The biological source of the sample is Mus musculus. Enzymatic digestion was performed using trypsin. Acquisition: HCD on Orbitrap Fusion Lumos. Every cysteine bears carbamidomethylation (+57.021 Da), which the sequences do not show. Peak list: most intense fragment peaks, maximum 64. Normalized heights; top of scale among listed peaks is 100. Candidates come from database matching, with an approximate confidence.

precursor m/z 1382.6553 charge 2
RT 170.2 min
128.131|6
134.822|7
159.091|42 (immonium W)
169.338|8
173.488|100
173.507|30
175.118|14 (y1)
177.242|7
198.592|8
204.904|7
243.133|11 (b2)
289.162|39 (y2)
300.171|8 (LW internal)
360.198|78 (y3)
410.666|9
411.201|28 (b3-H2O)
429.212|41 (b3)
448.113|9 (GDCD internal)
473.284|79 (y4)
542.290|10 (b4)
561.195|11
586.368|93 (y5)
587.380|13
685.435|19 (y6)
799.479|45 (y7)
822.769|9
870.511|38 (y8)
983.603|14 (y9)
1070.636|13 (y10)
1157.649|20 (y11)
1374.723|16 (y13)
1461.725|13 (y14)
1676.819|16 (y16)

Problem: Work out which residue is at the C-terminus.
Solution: Arginine, symbol R.

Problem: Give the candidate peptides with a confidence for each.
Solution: ELWLGDCDVTNSGCSSLANVLLANR
Assignment confidence: secure
Runners-up: nothing close